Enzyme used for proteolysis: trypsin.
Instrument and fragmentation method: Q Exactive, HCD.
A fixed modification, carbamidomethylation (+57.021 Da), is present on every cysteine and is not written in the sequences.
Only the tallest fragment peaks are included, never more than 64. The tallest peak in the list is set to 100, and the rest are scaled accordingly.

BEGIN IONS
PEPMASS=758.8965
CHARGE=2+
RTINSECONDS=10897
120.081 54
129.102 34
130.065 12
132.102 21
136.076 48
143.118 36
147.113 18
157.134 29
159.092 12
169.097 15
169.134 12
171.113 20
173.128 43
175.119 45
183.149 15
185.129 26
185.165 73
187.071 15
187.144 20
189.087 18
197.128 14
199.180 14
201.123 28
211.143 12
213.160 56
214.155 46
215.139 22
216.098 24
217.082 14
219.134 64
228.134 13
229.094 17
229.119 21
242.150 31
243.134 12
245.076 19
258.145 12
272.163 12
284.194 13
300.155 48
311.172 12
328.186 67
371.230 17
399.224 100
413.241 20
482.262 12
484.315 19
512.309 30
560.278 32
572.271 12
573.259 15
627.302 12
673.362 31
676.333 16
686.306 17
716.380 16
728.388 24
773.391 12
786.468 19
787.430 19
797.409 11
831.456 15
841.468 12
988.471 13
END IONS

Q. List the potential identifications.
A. VLDAITDLQNNTSI (secure, 99%)

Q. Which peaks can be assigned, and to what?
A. 399.224: b4, 185.165: a2, 328.186: b3, 219.134: y2, 213.160: b2, 300.155: internal-LDA, 512.309: b5, 201.123: y2-18, 728.388: b7, 132.102: y1, 413.241: internal-LDAI, 484.315: a5, 371.230: a4, 841.468: b8